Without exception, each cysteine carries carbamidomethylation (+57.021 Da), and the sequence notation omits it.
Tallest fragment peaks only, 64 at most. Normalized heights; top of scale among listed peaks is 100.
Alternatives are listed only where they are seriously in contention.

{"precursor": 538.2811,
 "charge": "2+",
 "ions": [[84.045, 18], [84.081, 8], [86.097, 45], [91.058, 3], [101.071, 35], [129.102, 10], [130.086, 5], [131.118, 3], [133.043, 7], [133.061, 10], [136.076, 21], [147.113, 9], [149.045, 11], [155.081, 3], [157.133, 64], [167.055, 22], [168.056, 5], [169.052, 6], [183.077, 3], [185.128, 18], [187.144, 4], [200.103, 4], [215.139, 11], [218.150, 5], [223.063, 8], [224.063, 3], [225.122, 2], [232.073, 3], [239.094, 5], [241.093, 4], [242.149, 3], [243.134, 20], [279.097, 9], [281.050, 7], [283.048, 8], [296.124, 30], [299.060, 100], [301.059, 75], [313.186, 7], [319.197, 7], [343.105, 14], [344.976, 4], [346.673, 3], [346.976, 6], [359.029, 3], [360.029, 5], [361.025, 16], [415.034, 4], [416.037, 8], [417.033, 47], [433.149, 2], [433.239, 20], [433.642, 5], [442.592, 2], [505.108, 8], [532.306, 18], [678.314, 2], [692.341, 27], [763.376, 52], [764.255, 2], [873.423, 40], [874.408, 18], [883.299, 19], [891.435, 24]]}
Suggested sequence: ALQACVNTAK
Match probability: 99%
Alternatives: none
Modified residues: only the fixed ones
Error: -1.4 ppm
Bond coverage: 8 of 9
Stretches of unproven order: A1-L2
Assigned peaks:
147.113	y1
218.150	y2
319.197	y3
433.239	y4
532.306	y5
692.341	y6
346.673	y6²⁺
763.376	y7
891.435	y8
185.128	b2
313.186	b3
129.102	y1-H2O
130.086	y1-NH3
873.423	y8-H2O
874.408	y8-NH3
157.133	a2
84.045	immonium Q-NH3
84.081	immonium K-NH3
86.097	immonium L/I
101.071	immonium Q
133.043	immonium C(cam)

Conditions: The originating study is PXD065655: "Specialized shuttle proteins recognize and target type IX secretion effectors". The biological source of the sample is Flavobacterium johnsoniae. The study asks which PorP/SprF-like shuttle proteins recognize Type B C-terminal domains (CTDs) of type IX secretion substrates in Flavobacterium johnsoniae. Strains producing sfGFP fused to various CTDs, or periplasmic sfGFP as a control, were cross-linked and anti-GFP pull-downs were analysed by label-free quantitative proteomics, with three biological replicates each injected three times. The sample: strain: CJ1827 (streptomycin-resistant derivative of ATCC 17061); material: cell lysate; medium: Casitone Yeast Extract (CYE); extract: anti-GFP co-immunoprecipitation after DSSO cross-linking. The peptides come from proteins digested with trypsin. What were the spectra measured on? Q Exactive Plus. Processing: isotope clusters collapsed and converted to charge 1; other peaks left as measured.